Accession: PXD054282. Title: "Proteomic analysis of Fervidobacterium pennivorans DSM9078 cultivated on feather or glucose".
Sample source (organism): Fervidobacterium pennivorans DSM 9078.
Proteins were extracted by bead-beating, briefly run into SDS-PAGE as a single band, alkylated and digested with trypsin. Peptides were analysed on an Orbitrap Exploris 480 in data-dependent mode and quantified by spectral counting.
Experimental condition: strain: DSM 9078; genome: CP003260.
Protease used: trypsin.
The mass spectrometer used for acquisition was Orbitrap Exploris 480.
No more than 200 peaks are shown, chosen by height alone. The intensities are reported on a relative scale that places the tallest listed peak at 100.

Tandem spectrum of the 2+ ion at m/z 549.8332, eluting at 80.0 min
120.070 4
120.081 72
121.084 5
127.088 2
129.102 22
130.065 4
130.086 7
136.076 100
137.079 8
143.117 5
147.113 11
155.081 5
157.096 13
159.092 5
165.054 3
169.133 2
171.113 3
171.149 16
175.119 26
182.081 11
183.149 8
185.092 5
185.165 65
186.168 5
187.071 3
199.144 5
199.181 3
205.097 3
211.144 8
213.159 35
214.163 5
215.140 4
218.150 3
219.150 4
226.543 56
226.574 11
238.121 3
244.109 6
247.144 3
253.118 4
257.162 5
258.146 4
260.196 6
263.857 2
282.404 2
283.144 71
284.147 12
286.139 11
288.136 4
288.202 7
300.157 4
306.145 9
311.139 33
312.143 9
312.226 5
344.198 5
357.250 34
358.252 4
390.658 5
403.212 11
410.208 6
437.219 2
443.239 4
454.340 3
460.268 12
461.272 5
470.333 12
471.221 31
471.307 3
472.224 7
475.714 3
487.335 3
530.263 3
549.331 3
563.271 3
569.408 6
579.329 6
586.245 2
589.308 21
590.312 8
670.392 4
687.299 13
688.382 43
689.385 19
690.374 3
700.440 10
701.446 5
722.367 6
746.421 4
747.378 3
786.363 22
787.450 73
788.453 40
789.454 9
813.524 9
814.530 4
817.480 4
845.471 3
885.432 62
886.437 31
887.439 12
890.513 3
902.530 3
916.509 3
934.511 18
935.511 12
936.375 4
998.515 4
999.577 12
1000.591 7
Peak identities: 147.113: y1, 260.196: y2, 357.250: y3, 470.333: y4, 700.440: y6, 813.524: y7, 999.577: y9, 157.096: b2, 286.139: b3, 530.263: b5, 130.086: y1-NH3, 129.102: a2, 258.146: a3, 358.252: y3 13C, 701.446: y6 13C, 814.530: y7 13C
Likeliest peptide: VGELMVLPLK
Confidence in the match: probable, 90%
Calculated monoisotopic mass: 1097.6519 Da | Precursor error: -0.0 ppm | Intensity explained: 12% | Bond coverage: 9 of 9 | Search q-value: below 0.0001 | From protein: Redox-sensing transcriptional repressor Rex (rex, H9UBT4) | Observed mass: 1097.652 Da